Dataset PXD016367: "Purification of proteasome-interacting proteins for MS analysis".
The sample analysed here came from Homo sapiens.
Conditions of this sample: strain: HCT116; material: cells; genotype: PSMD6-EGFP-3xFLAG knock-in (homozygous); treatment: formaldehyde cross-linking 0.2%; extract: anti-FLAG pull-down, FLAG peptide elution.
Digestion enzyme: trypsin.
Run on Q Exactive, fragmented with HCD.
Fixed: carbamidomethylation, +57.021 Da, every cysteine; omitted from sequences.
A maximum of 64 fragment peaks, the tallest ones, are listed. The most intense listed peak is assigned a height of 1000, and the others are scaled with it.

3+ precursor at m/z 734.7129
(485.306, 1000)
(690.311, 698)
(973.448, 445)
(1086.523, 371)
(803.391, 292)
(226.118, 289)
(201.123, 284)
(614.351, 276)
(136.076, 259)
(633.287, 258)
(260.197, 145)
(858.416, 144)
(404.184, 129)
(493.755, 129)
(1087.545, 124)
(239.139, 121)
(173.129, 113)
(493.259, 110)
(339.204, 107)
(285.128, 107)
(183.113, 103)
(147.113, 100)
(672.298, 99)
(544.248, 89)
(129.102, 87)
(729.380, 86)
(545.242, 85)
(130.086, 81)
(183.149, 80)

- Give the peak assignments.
  147.113 y1 | 260.197 y2 | 485.306 y4 | 614.351 y5 | 729.380 y6 | 858.416 y7 | 973.448 y8 | 1086.523 y9 | 404.184 b3 | 633.287 b6 | 690.311 b7 | 803.391 b8 | 129.102 y1-H2O | 130.086 y1-NH3 | 239.139 b2-CH4SO | 285.128 b2-H2O | 544.248 b5-H2O | 672.298 b7-H2O | 173.129 internal IS-CO | 183.113 internal IS-H2O | 201.123 internal IS | 226.118 internal PQ | 339.204 internal PQL

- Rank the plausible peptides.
  [Acetyl]-M[Oxidation]ITSAAGIISLLDEDEPQLK (99%)

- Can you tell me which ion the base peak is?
  The annotation at m/z 485.306 is y4, which stands for the last 4 residues (PQLK), charge 1+.

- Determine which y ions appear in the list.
  y1, y2, y4, y5, y6, y7, y8 and y9.

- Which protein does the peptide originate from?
  26S proteasome non-ATPase regulatory subunit 1 (PSMD1, Q99460), residues 1 to 20.

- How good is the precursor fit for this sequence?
  The calculated m/z is 734.7118, so the error is +1.4 ppm.